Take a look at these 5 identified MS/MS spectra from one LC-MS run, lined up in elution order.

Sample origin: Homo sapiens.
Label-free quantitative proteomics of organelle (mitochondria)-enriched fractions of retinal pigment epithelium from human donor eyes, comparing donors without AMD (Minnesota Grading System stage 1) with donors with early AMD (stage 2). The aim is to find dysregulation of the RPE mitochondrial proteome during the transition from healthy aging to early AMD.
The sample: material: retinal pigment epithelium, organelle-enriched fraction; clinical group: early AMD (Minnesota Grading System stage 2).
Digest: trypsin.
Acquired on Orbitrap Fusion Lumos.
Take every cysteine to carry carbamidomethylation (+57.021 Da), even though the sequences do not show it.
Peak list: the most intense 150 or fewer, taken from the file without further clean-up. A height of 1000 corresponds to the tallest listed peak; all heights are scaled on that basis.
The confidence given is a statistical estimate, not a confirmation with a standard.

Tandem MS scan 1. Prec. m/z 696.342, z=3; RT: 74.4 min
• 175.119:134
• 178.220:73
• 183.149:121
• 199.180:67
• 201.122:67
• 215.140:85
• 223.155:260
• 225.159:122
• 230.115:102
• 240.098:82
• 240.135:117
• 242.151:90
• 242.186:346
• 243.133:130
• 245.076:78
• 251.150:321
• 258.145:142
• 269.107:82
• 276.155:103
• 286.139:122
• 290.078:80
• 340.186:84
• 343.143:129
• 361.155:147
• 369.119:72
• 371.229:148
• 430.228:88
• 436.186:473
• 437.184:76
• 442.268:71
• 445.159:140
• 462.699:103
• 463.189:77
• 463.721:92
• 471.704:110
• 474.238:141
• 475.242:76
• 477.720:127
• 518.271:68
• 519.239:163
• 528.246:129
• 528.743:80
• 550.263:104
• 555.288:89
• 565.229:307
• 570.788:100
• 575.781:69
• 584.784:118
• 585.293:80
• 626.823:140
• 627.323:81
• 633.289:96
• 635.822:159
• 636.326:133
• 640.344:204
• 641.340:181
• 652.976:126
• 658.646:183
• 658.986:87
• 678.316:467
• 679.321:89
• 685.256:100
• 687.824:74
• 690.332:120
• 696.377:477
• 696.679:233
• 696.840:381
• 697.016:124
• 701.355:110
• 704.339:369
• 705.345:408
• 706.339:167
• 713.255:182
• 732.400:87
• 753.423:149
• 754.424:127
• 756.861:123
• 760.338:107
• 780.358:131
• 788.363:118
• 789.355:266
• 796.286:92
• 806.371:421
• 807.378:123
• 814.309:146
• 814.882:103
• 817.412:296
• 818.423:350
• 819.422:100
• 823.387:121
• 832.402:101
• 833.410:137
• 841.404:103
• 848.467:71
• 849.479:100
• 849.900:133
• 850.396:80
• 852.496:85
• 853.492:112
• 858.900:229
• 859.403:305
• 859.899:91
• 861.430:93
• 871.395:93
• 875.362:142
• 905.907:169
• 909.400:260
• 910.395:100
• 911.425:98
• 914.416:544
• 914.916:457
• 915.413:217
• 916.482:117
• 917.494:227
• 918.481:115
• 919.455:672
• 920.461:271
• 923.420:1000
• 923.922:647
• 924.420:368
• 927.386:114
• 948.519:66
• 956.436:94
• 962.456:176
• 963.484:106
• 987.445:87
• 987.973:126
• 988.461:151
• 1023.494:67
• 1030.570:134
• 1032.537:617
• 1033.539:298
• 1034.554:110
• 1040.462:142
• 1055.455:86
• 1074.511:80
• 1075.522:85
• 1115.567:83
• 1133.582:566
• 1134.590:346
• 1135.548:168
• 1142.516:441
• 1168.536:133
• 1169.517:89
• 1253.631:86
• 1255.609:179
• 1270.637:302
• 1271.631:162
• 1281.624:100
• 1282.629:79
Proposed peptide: LKEADEMHTLLQLECEK
ID confidence: confident, 99%
Could also be: -
Elemental formula: C88H147N23O31S2
Intensity explained: 50%
Cleavages seen: 13 of 16
Protein: Kinectin (KTN1, Q86UP2)
Protein positions: 1122-1138
Order not fixed by the main ion series: D5-M7, E16-K17
Ions assigned:
m/z 215.14: TL internal
m/z 225.16: b2-NH3
m/z 242.15: LQ internal
m/z 242.19: b2
m/z 243.13: LE internal
m/z 245.08: DE internal
m/z 258.15: y2-H2O
m/z 269.11: MH internal
m/z 276.16: y2
m/z 290.08: EC internal
m/z 371.23: b3
m/z 436.19: y3
m/z 442.27: b4
m/z 445.16: EADE internal
m/z 477.72: b8^2+
m/z 519.24: b9-H2O^2+
m/z 528.25: b9^2+
m/z 528.74: b9^2+ isotope
m/z 565.23: y4
m/z 575.78: b10-H2O^2+
m/z 584.78: b10^2+
m/z 626.82: y10-H2O^2+
m/z 627.32: y10-H2O^2+ isotope
m/z 635.82: y10^2+
m/z 636.33: y10^2+ isotope
m/z 658.65: y16^3+
m/z 658.99: y16^3+ isotope
m/z 678.32: y5
m/z 679.32: y5 isotope
m/z 690.33: prec-H2O^3+
m/z 756.86: y12-H2O^2+
m/z 788.36: y6-H2O
m/z 806.37: y6
m/z 807.38: y6 isotope
m/z 817.41: b14-H2O^2+
m/z 823.39: y13^2+
m/z 849.90: y14-H2O^2+
m/z 850.40: y14-H2O^2+ isotope
m/z 858.90: y14^2+
m/z 859.40: y14^2+ isotope
m/z 859.90: y14^2+ 2nd isotope
m/z 914.42: y15-H2O^2+
m/z 914.92: y15-H2O^2+ isotope
m/z 915.41: y15-H2O^2+ 2nd isotope
m/z 919.46: y7
m/z 920.46: y7 isotope
m/z 923.42: y15^2+
m/z 923.92: y15^2+ isotope
m/z 924.42: y15^2+ 2nd isotope
m/z 1032.54: y8
m/z 1033.54: y8 isotope
m/z 1115.57: y9-H2O
m/z 1133.58: y9
m/z 1134.59: y9 isotope
m/z 1270.64: y10
m/z 1271.63: y10 isotope

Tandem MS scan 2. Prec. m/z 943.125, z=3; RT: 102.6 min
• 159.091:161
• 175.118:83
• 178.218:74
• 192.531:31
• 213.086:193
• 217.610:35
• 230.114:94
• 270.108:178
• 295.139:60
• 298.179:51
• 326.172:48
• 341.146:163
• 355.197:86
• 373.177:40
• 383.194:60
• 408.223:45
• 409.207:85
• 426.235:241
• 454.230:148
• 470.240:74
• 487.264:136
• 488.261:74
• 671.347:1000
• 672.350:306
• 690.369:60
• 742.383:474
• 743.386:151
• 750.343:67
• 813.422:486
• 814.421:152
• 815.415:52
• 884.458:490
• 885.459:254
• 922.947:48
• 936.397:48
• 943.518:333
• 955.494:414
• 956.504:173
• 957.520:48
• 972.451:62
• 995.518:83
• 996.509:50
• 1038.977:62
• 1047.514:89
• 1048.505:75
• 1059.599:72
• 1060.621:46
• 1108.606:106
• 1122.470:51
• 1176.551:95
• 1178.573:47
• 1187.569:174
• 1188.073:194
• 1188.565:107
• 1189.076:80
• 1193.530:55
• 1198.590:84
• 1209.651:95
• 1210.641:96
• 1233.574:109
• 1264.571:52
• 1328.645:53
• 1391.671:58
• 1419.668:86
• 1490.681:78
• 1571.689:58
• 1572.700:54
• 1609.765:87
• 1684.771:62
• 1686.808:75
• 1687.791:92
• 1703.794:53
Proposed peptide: AGPDLPSLPSHALEDEGWAAAAPSPGSAR
ID confidence: confident, 99%
Could also be: -
Elemental formula: C123H187N35O42
Intensity explained: 69%
Cleavages seen: 14 of 28
Protein: Cdc42 effector protein 4 (CDC42EP4, Q9H3Q1)
Protein positions: 269-297
Order not fixed by the main ion series: A1-D4, P6-L8, P9-A12, E14-E16, P23-S24, P25-A28
Ions assigned:
m/z 159.09: W immonium
m/z 175.12: y1
m/z 213.09: PD internal
m/z 270.11: GPD internal
m/z 326.17: PDL internal
m/z 341.15: b4
m/z 373.18: y4-NH3
m/z 383.19: GPDL internal
m/z 426.24: a5
m/z 454.23: b5
m/z 470.24: y5-NH3
m/z 487.26: y5
m/z 671.35: y7
m/z 672.35: y7 isotope
m/z 742.38: y8
m/z 743.39: y8 isotope
m/z 813.42: y9
m/z 814.42: y9 isotope
m/z 884.46: y10
m/z 885.46: y10 isotope
m/z 955.49: y11
m/z 956.50: y11 isotope
m/z 972.45: b19^2+
m/z 1038.98: y21^2+
m/z 1178.57: y24-H2O^2+
m/z 1187.57: y24^2+
m/z 1188.07: y24^2+ isotope
m/z 1188.57: y24^2+ 2nd isotope
m/z 1189.08: y24^2+ 3rd isotope
m/z 1198.59: y13
m/z 1571.69: y16
m/z 1572.70: y16 isotope
m/z 1684.77: y17
m/z 1686.81: b17

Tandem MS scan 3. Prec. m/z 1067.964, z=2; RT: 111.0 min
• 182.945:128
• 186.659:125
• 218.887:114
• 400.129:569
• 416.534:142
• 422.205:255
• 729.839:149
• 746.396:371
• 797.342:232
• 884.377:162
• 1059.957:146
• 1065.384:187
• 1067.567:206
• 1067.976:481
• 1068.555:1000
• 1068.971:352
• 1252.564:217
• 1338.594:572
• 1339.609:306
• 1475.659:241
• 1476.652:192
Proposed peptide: [Gln->pyro-Glu]-QQCLFHSMVCDGIIQCR
ID confidence: fairly confident, 90%
Could also be: -
Elemental formula: C88H139N27O27S4
Intensity explained: 46%
Cleavages seen: 5 of 16
Protein: Sortilin-related receptor (SORL1, Q92673)
Protein positions: 1287-1303
Order not fixed by the main ion series: Q1-C3, L4-F5, M8-D11, G12-R17
Ions assigned:
m/z 400.13: b3
m/z 746.40: y6
m/z 797.34: b6
m/z 884.38: b7
m/z 1067.98: prec^2+
m/z 1338.59: y11
m/z 1475.66: y12
m/z 1476.65: y12 isotope

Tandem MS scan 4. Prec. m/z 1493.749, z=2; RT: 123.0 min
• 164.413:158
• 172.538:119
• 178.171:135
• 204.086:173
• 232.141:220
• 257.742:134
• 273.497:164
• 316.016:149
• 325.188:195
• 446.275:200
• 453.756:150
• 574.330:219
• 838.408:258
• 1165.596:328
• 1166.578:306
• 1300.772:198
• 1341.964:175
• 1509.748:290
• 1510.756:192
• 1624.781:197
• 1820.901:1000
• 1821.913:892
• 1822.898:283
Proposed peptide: TVQPVAMGPDGLPVDASSVSNNYIQTLGR
ID confidence: fairly confident, 90%
Could also be: -
Elemental formula: C128H208N36O44S
Intensity explained: 66%
Cleavages seen: 7 of 28
Protein: Catenin delta-1 (CTNND1, O60716)
Protein positions: 152-180
Order not fixed by the main ion series: T1-L12, P13-V14, A16-V19, S20-I24, T26-L27, G28-R29
Ions assigned:
m/z 232.14: y2
m/z 325.19: VQP internal
m/z 446.28: y4
m/z 574.33: y5
m/z 1165.60: y10
m/z 1166.58: b12
m/z 1509.75: y14
m/z 1510.76: y14 isotope
m/z 1624.78: y15
m/z 1820.90: y17
m/z 1821.91: y17 isotope

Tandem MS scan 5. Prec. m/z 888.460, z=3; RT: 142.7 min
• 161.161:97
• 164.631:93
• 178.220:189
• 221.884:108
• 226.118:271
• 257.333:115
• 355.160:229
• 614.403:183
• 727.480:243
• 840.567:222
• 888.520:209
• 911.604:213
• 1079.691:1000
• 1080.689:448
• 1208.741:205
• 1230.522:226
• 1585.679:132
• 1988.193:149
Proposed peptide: LAGTGLCSDPEEPQEPAAIIVNLLR
ID confidence: fairly confident, 90%
Could also be: -
Elemental formula: C115H191N31O39S
Intensity explained: 75%
Cleavages seen: 7 of 24
Protein: NLR family member X1 (NLRX1, Q86UT6)
Protein positions: 253-277
Order not fixed by the main ion series: L1-E12, P13-Q14, P16-A17, V21-R25
Ions assigned:
m/z 226.12: PQ internal
m/z 355.16: EPQ internal
m/z 614.40: y5
m/z 727.48: y6
m/z 840.57: y7
m/z 911.60: y8
m/z 1079.69: y10
m/z 1080.69: y10 isotope
m/z 1208.74: y11
m/z 1230.52: b12